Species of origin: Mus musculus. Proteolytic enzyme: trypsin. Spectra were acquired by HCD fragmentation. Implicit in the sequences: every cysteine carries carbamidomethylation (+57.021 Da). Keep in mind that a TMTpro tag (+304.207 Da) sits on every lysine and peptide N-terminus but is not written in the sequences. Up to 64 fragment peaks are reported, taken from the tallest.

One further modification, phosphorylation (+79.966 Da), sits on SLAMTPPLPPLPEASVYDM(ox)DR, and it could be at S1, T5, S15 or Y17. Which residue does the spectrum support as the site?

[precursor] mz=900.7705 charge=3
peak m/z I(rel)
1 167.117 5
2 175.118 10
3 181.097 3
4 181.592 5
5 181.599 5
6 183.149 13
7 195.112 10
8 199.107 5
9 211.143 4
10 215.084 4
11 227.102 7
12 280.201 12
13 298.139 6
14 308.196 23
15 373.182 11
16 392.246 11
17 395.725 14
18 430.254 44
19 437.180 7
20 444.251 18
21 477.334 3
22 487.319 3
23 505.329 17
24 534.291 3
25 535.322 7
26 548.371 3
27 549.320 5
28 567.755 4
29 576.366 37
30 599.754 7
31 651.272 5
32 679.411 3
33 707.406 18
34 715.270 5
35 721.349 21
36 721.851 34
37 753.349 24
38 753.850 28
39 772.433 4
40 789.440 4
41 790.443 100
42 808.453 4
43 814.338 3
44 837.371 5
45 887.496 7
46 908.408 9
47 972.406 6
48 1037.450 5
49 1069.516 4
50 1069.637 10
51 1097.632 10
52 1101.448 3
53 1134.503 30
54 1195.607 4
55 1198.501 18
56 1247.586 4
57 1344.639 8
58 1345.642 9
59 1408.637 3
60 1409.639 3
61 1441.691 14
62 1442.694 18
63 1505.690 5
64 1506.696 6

Agreement with b2 at 505.329, b3 at 576.366 and b4 at 707.406 is found for T5 but not for S1. Fits T5, not S15: y10²⁺ at 599.754, y13²⁺ at 753.349 and y10 at 1198.501. ion(s): y10²⁺ at 599.754, y13²⁺ at 753.349 and y10 at 1198.501 | fits: T5 | does not fit: Y17. The modified site is T5, giving SLAMT(ph)PPLPPLPEASVYDM(ox)DR.

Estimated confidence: 0.99
Fragment assignments: 167.117 internal PP-CO; 175.118 y1; 183.149 internal PL-CO; 195.112 internal PP; 199.107 internal PE-CO; 211.143 internal PL; 227.102 internal PE; 298.139 internal PEA; 308.196 internal PPL; 373.182 y3-CH4SO; 392.246 b1; 437.180 y3; 477.334 a2; 487.319 b2-H2O; 505.329 b2; 534.291 internal PPLPE; 548.371 a3; 567.755 y10-CH4SO²⁺; 576.366 b3; 599.754 y10²⁺; 651.272 y5-CH4SO; 679.411 a4; 707.406 b4; 715.270 y5; 721.349 y13-CH4SO²⁺; 721.851 y13-CH4SO²⁺+i; 753.349 y13²⁺; 753.850 y13²⁺+i; 790.443 b5-H3PO4; 814.338 y6; 837.371 y7-CH4SO; 887.496 b6-H3PO4; 908.408 y8-CH4SO; 972.406 y8; 1037.450 y9-CH4SO; 1097.632 b8-H3PO4; 1101.448 y9; 1134.503 y10-CH4SO; 1195.607 b8; 1198.501 y10; 1247.586 y11-CH4SO; 1344.639 y12-CH4SO; 1345.642 y12-CH4SO+i; 1408.637 y12; 1409.639 y12+i; 1441.691 y13-CH4SO; 1442.694 y13-CH4SO+i; 1505.690 y13; 1506.696 y13+i